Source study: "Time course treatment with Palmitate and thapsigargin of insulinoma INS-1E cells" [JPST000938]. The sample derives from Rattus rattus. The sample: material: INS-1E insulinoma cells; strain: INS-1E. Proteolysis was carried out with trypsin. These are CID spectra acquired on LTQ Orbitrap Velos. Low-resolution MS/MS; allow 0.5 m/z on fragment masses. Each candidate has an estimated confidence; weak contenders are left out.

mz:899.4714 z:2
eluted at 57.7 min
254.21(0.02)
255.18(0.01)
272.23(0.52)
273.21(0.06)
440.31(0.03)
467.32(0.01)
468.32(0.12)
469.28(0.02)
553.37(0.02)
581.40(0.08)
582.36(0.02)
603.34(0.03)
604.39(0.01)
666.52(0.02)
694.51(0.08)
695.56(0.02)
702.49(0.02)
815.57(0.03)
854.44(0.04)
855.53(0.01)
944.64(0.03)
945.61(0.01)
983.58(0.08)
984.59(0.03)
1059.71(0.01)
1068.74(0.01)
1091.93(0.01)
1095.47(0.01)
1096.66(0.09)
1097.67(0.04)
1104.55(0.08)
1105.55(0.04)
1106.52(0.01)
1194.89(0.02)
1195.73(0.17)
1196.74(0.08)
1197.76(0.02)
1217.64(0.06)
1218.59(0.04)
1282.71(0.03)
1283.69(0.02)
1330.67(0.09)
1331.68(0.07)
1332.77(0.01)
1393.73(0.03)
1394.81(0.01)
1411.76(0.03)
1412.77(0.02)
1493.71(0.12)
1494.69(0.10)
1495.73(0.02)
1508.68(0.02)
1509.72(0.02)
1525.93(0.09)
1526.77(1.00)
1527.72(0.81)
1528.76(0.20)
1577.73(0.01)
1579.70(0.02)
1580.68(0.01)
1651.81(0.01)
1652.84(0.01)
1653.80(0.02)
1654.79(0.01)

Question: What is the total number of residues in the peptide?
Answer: Peptide length = 12 residues.

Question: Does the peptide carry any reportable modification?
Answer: Yes. Reportable: an iTRAQ 8-plex tag on the N-terminus and carbamidomethylation on C4.

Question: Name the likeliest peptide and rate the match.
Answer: (+304.21)-YLLC(+57.02)ELVSEDPR
Assignment confidence: confident, 99%

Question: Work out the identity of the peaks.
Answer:
y2	272.23
y5	603.34
y7	815.57
y8	944.64
y9	1104.55
y10	1217.64
y11	1330.67
b1	468.32
b2	581.40
b3	694.51
b4	854.44
b5	983.58
b6	1096.66
b7	1195.73
b8	1282.71
b9	1411.76
b10	1526.77
b9-H2O	1393.73
a1	440.31
a2	553.37
a3	666.52
b1 isotope	469.28
b2 isotope	582.36
y5 isotope	604.39
b3 isotope	695.56
b4 isotope	855.53
y8 isotope	945.61
b5 isotope	984.59
b6 isotope	1097.67
y9 isotope	1105.55
b7 isotope	1196.74
y10 isotope	1218.59
b8 isotope	1283.69
y11 isotope	1331.68
b9-H2O isotope	1394.81
b9 isotope	1412.77
b10 isotope	1527.72

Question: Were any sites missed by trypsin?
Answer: No.

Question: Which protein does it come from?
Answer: Ribonuclease P/MRP protein subunit POP5 (Pop5, A6J1W1, Rattus norvegicus), residues 8 to 19.

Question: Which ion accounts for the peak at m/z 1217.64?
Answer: The signal at m/z 1217.64 is annotated y10: the last 10 residues (LCELVSEDPR), charge 1+.